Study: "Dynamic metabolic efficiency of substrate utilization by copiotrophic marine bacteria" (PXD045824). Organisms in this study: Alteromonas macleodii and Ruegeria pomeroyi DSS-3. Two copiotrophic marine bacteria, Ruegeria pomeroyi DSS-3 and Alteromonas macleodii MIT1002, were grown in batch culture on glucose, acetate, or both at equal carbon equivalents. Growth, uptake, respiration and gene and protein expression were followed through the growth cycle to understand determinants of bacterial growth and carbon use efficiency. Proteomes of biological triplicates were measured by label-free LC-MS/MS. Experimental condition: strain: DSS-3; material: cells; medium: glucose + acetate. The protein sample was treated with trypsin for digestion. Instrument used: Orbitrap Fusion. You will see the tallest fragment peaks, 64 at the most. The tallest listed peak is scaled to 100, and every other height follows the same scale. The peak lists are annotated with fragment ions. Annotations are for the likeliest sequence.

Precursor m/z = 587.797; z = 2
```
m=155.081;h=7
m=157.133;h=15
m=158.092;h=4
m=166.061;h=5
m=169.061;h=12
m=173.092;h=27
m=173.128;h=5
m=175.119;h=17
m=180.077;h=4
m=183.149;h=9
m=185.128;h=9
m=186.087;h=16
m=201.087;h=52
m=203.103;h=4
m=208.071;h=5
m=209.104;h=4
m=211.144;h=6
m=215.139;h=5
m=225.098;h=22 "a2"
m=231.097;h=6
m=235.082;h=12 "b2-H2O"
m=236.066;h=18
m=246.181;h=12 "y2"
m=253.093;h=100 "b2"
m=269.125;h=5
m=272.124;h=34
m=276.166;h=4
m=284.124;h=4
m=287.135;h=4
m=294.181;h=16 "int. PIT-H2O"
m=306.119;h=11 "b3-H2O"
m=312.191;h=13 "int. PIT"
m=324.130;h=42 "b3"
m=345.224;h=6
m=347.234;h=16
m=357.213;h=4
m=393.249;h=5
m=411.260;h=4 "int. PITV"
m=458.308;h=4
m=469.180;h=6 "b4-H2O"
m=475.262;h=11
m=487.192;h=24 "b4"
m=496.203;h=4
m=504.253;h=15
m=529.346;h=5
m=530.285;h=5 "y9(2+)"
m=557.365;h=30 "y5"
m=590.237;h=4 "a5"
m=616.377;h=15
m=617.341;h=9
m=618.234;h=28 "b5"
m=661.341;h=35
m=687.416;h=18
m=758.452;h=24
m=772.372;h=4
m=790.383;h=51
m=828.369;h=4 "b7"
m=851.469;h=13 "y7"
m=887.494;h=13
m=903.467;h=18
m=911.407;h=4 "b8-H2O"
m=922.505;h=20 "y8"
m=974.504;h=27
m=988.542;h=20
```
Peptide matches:
- DHAYMPITVK, 95%
Elemental formula: C53H83N13O15S; Theoretical neutral mass: 1173.5852 Da; Explained intensity: 39%; Cleavages seen: 7 of 9; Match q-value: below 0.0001; Protein: Cytochrome c oxidase subunit 2 (ctaC, Q5LNX7); Observed mass: 1173.579 Da